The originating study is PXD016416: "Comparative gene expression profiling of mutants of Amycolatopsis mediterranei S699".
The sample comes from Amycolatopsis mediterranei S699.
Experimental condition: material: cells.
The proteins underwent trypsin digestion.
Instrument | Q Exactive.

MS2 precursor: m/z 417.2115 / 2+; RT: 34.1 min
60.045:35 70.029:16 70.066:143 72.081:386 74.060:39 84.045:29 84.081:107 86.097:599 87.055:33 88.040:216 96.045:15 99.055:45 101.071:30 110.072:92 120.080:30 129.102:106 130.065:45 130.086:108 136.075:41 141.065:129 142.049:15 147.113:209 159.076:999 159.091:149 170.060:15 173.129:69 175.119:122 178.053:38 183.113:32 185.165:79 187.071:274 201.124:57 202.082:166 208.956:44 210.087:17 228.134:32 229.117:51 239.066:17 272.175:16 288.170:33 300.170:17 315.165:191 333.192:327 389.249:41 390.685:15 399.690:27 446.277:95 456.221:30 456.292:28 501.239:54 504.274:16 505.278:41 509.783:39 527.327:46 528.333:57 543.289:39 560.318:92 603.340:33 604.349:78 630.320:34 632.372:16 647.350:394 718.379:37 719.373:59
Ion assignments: 60.045 S immonium; 84.081 K-17 immonium; 86.097 L/I immonium; 87.055 N immonium; 88.040 a1; 129.102 y1-18; 130.086 y1-17; 147.113 y1; 159.076 a2; 159.091 W immonium; 187.071 b2; 202.082 internal SN; 228.134 internal NL; 272.175 internal LW-28; 300.170 internal LW; 315.165 internal SNL; 333.192 y2; 446.277 y3; 543.289 y4-17; 560.318 y4; 630.320 y5-17; 647.350 y5
Leading candidate: DASNLWK, 0.99
Mods: none
Chemical formula: C37H56N10O12
Error: +0.6 ppm
Bond coverage: 5 of 6
Observed mass: 832.408 Da
Order not fixed by the main ion series: D1-A2